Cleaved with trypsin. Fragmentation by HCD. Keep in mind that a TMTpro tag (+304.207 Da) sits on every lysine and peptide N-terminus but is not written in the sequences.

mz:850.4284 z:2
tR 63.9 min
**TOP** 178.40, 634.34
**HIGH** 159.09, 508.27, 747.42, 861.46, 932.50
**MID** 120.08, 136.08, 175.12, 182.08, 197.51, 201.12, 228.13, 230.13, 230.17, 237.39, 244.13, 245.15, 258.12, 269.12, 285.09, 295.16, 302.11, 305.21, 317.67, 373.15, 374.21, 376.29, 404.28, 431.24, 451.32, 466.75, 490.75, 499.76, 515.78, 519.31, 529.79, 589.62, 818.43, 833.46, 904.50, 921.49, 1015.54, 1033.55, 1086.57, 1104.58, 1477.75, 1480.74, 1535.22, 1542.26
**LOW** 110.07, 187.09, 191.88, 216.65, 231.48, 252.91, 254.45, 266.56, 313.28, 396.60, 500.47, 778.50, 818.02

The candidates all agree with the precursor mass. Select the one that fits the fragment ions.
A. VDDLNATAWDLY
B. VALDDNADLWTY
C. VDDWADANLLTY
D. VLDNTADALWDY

The answer is VDDLNATAWDLY, option A.

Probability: 0.99
Peak identities: b3+ at 634.34 | b4+ at 747.42 | b5+ at 861.46 | W immonium at 159.09 | b6+ at 932.50 | b7+ at 1033.55 | b8+ at 1104.58 | int. WD at 302.11 | b7-H2O+ at 1015.54 | b1+ at 404.28 | b8-H2O+ at 1086.57 | b2+ at 519.31 | tag ion at 305.21 | a1+ at 376.29 | y1+ at 182.08 | a6+ at 904.50 | y2+ at 295.16 | Y immonium at 136.08 | int. AWD at 373.15 | a5+ at 833.46 | int. AW at 258.12 | int. AW-CO at 230.13 | int. ATA at 244.13 | int. LN at 228.13